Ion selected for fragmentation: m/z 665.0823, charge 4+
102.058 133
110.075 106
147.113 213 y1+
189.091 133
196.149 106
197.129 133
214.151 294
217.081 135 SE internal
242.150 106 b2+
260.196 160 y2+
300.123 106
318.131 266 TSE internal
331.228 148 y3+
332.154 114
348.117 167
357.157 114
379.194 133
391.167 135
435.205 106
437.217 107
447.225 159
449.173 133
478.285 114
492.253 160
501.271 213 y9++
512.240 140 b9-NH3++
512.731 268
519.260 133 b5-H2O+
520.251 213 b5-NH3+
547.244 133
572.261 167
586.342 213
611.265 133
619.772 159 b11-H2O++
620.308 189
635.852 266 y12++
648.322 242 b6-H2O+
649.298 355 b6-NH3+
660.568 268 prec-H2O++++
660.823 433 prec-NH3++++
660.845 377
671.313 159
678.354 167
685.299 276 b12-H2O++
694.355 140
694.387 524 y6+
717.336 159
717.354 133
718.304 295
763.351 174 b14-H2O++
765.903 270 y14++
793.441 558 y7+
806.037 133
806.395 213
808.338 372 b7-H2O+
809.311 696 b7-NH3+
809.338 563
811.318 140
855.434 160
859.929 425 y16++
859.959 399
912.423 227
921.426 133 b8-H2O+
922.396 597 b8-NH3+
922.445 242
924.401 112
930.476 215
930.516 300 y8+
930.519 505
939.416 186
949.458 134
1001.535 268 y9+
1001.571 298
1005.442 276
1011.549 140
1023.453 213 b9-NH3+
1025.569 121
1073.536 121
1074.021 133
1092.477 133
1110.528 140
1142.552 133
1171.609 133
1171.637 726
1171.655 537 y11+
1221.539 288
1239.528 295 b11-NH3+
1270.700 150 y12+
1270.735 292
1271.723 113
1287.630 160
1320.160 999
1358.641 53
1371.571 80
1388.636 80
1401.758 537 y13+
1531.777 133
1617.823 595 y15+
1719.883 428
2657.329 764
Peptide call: QLGTHEC(+57.02)ITSEMVGLAHVEAYALK 0.99
Molecular formula: C115H185N31O37S2
Precursor error: +0.4 ppm
Matched intensity: 43%
Bonds covered: 14 of 23
Neutral mass: 2656.300 Da
Order taken from the database: Q1-L2, G3-I8, G14-L15, E19-Y21

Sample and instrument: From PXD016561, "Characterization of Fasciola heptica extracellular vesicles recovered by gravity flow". Sampled organism(s): Fasciola hepatica. The study characterises the protein cargo of extracellular vesicles released in vitro by adult Fasciola hepatica and isolated by a gravity flow dialysis method, comparing it with vesicles from differential centrifugation, and tests their immunomodulatory effects on murine dendritic cells. The deposited data are a shotgun proteomics identification of the gravity-flow vesicles. Sample conditions: material: extracellular vesicles from excretory-secretory products; time: adult stage, 5 h culture; extract: gravity flow dialysis isolation. Peptides were generated by digestion with trypsin.